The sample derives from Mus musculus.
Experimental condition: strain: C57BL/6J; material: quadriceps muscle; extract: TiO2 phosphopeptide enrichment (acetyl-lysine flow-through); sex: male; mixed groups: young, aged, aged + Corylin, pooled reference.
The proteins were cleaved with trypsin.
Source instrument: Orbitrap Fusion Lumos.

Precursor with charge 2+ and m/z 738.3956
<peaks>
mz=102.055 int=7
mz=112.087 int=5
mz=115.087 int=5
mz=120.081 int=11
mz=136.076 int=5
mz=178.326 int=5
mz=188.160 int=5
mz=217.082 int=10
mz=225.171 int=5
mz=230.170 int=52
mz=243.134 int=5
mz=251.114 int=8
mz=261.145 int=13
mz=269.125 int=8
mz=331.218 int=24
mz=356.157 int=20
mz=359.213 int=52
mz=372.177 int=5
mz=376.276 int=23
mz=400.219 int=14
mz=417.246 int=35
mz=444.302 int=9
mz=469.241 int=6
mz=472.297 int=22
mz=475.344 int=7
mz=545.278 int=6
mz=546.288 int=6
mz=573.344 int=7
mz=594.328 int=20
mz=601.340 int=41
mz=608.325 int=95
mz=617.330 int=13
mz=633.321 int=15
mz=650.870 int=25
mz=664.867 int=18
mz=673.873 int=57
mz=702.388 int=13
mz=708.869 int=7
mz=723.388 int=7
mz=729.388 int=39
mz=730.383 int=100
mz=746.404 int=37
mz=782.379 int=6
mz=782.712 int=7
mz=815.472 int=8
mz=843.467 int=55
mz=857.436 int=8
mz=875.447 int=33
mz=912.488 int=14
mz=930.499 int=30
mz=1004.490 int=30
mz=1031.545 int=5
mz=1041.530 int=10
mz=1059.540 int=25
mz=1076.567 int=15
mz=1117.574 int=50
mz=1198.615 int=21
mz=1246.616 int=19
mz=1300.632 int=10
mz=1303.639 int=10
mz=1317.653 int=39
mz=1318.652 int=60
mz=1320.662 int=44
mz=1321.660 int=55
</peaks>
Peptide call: [TMT6plex]-ELEELSERLE [toss-up, 50%] / [TMT6plex]-ELEEISERLE [toss-up, 50%]
The I/L forms fit the peaks equally well.
Observed mass: 1474.777 Da
Annotation (top candidate):
102.055 → immonium E
112.087 → immonium R-NH3
217.082 → int(SE)
230.170 → cleaved tag
243.134 → y2-H2O
261.145 → y2
331.218 → a1
359.213 → b1
372.177 → int(LEE)
400.219 → y3-NH3
417.246 → y3
444.302 → a2
472.297 → b2
546.288 → y4
573.344 → a3
601.340 → b3
608.325 → b8++
633.321 → y5
664.867 → b9++
702.388 → a4
729.388 → parent-H2O++
730.383 → b4
746.404 → y6
815.472 → a5
843.467 → b5
857.436 → y7-H2O
875.447 → y7
912.488 → b6-H2O
930.499 → b6
1004.490 → y8
1031.545 → a7
1041.530 → b7-H2O
1059.540 → b7
1117.574 → y9
1198.615 → b8-NH3